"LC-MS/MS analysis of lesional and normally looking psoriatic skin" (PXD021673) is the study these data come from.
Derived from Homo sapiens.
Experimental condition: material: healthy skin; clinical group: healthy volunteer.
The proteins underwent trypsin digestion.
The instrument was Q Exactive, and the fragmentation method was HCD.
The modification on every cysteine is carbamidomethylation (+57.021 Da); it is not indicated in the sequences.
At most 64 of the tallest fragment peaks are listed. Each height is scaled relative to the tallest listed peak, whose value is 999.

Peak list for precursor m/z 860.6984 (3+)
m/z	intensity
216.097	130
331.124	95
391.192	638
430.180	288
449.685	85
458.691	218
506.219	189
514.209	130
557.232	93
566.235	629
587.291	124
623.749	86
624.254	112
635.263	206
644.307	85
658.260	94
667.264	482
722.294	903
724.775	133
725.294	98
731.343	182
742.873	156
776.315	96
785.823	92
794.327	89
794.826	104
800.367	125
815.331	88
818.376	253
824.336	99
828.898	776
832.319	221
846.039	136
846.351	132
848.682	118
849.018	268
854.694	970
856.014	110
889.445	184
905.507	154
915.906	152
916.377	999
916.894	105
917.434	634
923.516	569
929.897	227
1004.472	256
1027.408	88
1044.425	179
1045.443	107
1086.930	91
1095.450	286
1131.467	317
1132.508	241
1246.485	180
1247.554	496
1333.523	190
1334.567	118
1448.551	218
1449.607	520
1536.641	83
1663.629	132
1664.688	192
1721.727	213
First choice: TSRNQGSSVSQDSDSQGHSEDSER
ID confidence: 99%
Lower-ranked matches: none
Elemental formula: C96H154N36O48
Calculated mass: 2579.0716 Da
Mass error: +0.7 ppm
Cleavages seen: 17 of 23
Protein's organism: Homo sapiens
Order not fixed by the main ion series: T1-Q5, S22-R24
Matched peaks:
  916.377 y8
  854.694 prec-H2O+++
  722.294 y6
  391.192 y3
  917.434 b9
  566.235 y10++
  1449.607 b14
  1247.554 b12
  667.264 y12++
  1131.467 y10
  430.180 y7++
  1095.450 b21++
  1004.472 b10
  818.376 b8
  929.897 b18++
  832.319 y15++
  458.691 y8++
  1448.551 y13
  1721.727 b17
  635.263 y5
  1664.688 b16
  1333.523 y12
  506.219 y4
  889.445 a9
  731.343 b7
  1246.485 y11
  1044.425 y9
  724.775 y13++
  1663.629 y15
  216.097 internal-SQ
  514.209 y9-NH3++
  800.367 b8-H2O
  587.291 b5
  1334.567 b13
  624.254 y11++ isotope
  824.336 b16-NH3++
  331.124 internal-SQD
  658.260 y12-H2O++
  557.232 y10-H2O++
  1086.930 b21-NH3++
  1027.408 y9-NH3
  623.749 y11++
  644.307 b6
  449.685 y8-H2O++
  1536.641 b15